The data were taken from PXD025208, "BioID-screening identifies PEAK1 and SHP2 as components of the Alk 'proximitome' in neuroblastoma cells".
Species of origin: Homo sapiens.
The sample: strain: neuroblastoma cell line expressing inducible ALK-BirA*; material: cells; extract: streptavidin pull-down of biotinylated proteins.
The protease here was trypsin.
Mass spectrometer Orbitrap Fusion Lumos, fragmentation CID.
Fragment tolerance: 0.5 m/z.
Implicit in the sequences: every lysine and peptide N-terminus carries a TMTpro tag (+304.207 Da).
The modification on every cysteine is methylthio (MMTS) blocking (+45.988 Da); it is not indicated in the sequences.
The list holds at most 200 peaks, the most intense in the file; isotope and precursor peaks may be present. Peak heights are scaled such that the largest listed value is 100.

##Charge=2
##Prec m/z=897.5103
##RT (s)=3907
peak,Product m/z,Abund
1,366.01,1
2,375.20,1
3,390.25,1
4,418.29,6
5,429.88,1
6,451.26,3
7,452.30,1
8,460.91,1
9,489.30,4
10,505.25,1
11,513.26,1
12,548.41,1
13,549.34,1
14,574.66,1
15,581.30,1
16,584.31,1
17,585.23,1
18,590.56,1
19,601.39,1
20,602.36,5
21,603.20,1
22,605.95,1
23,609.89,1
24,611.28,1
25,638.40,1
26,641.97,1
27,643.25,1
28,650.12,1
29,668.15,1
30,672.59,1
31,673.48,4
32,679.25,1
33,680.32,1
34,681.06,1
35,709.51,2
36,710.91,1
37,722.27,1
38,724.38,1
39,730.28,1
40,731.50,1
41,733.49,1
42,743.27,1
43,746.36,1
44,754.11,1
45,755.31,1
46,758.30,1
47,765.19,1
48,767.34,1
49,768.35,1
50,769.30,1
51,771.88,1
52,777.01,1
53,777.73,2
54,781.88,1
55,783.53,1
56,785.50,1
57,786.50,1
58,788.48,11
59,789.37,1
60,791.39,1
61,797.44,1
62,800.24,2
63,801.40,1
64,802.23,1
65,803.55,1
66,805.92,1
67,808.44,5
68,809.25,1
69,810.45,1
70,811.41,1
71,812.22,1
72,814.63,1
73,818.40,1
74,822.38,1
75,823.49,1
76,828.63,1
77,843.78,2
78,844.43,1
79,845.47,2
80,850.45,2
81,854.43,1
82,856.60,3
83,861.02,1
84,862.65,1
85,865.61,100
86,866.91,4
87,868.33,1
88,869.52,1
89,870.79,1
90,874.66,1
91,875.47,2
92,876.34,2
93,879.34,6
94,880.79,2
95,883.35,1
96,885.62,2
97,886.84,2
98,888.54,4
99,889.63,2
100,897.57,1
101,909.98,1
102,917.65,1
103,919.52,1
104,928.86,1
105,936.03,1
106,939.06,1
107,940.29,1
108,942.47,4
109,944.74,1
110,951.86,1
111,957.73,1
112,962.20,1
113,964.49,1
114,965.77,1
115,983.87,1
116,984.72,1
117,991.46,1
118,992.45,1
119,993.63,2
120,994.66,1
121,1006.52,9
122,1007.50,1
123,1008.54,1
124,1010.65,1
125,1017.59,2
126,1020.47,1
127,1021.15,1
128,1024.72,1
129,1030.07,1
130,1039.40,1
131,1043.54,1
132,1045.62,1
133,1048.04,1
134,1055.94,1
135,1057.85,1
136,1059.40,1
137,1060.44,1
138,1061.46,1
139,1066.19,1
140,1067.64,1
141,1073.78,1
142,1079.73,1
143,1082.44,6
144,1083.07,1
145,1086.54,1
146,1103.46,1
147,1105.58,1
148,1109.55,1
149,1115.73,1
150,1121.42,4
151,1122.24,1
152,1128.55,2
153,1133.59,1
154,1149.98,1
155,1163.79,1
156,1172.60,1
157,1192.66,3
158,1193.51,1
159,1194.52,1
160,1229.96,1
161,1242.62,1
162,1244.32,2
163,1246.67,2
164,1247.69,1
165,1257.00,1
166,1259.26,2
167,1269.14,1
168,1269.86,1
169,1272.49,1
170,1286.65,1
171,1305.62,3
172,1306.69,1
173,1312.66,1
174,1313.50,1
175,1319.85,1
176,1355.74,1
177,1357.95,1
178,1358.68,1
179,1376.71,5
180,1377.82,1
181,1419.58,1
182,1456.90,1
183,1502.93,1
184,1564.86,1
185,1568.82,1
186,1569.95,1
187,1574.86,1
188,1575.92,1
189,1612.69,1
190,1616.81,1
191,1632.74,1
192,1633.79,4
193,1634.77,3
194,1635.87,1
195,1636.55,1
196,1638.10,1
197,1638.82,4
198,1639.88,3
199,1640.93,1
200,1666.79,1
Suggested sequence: LALADGVTM[+15.9949]QVTVR
Posterior probability: 0.99
Formula: C71[13C]7H137N19[15N]2O24S
Monoisotopic mass: 1793.0042 Da
Cleavages seen: 4 of 13
Protein's organism: Homo sapiens
Neutral mass: 1793.006 Da
Residues the ladder does not order: L3-A4, G6-R14
Assigned peaks:
y9 1006.52
y10 1121.42
y12 1305.62
y13 1376.71
b1 418.29
b2 489.30
b4 673.48
b5 788.48
precursor-H2O^2 888.54
b5+i 789.37
y9+i 1007.50
y10+i 1122.24
y12+i 1306.69
y13+i 1377.82